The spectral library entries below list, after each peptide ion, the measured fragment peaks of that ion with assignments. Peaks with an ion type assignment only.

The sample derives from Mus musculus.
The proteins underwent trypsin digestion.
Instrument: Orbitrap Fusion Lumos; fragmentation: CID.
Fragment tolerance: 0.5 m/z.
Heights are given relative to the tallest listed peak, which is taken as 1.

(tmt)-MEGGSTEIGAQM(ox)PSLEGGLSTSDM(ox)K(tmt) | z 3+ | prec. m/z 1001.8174
638.35,0.209 y3
719.60,1.000 b12++
725.38,0.390 y4
783.88,0.481 y13++
826.41,0.417 y5
827.40,0.283 y5 M+1
857.74,0.342 y14++
913.43,0.774 y6
914.45,0.509 y6 M+1
921.47,0.699 y15++ or b7
948.15,0.304 y16-H2O++
957.20,0.296 y16++
1034.50,0.779 b8
1083.43,0.200 y8
1089.81,0.160 b20++
1091.44,0.169 b9
1140.54,0.627 y9
1141.56,0.500 y9 M+1
1162.52,0.328 b10
1269.62,0.194 y10
1290.56,0.509 b11
1291.56,0.507 b11 M+1
1437.59,0.969 b12
1566.74,0.331 y13
Assignment confidence: near certain

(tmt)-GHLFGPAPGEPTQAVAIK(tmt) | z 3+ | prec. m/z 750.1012
376.21,0.336 y1
377.20,0.080 y1 M+1
455.50,0.157 b7++
489.32,0.357 y2
490.28,0.149 y2 M+1
529.02,0.353 y8++
537.28,0.069 b3
560.37,0.684 y3
561.35,0.206 y3 M+1
596.72,0.277 b10++
659.45,0.374 y4
660.40,0.167 y4 M+1
670.60,0.725 y11++
684.43,0.129 b4
696.19,0.081 b12++
730.49,0.308 y5
731.49,0.123 y5 M+1
741.44,0.166 b5
760.05,0.090 b13++
783.19,0.086 y14++
795.71,1.000 b14++
844.89,0.275 b15++
880.69,0.810 b16++
909.50,0.414 b7
910.48,0.296 b7 M+1
1056.60,0.236 y8
1192.51,0.310 b10
1339.69,0.073 y11
Assignment confidence: near certain

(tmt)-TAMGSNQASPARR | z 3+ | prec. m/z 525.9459
330.81,1.000 y2 or b1
493.93,0.600 y9++
499.16,0.117 y4
520.01,0.276 parent-H2O+++
701.36,0.268 b12++
791.28,0.046 b6
Assignment confidence: near certain